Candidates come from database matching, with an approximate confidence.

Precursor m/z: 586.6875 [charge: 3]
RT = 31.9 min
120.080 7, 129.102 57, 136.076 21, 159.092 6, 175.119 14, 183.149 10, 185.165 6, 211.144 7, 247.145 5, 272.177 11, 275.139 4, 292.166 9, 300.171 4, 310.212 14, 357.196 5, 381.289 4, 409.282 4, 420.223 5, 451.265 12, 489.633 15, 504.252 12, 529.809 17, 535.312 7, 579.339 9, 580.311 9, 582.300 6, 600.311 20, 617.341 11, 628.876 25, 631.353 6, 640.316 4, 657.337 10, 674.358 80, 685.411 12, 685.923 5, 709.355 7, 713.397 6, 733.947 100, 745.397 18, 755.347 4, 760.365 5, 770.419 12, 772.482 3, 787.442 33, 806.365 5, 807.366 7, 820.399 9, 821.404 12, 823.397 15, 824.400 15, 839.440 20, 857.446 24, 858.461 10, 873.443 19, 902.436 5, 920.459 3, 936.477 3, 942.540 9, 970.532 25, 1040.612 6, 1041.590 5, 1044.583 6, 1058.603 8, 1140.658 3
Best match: YKPIVVPVVIDGFRR
Est. probability: 99%
Elemental formula: C84H136N22O19
Calculated monoisotopic mass: 1757.0352 Da
Bond coverage: 7 of 14
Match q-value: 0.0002
Source protein: Phospholipid/glycerol acyltransferase (Celly_0202, F0RGL2)
Protein positions: 180-194
Protein's organism: Cellulophaga lytica
Residues the ladder does not order: Y1-K2, P7-D11, G12-R14
Matched peaks: 175.119 -> y1; 535.312 -> y4; 1058.603 -> y9; 529.809 -> y9^2+; 579.339 -> y10^2+; 628.876 -> y11^2+; 685.411 -> y12^2+; 733.947 -> y13^2+; 489.633 -> y13^3+; 292.166 -> b2; 745.397 -> y6-H2O; 1040.612 -> y9-H2O; 1041.590 -> y9-NH3; 1140.658 -> y10-NH3; 275.139 -> b2-NH3; 310.212 -> internal-PIV; 409.282 -> internal-PIVV; 120.080 -> Imm-F; 136.076 -> Imm-Y
Apparently also in the isolation window: KLNDWYLNEEYIR, 3+, precursor 585.96. Ions: 451.265 -> y3; 580.311 -> y4; 657.337 -> b5; 709.355 -> y5; 820.399 -> b6; 823.397 -> y6; 936.477 -> y7

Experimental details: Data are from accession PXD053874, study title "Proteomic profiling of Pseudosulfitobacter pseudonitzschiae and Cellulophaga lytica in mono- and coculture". Organisms in this study: Cellulophaga lytica and Pseudosulfitobacter pseudonitzschiae. Sample conditions: material: cells from agar colonies; medium: RMAR agar (1.2% agar). The protease used was trypsin. Note that the data were acquired on Orbitrap Exploris 480 with HCD fragmentation.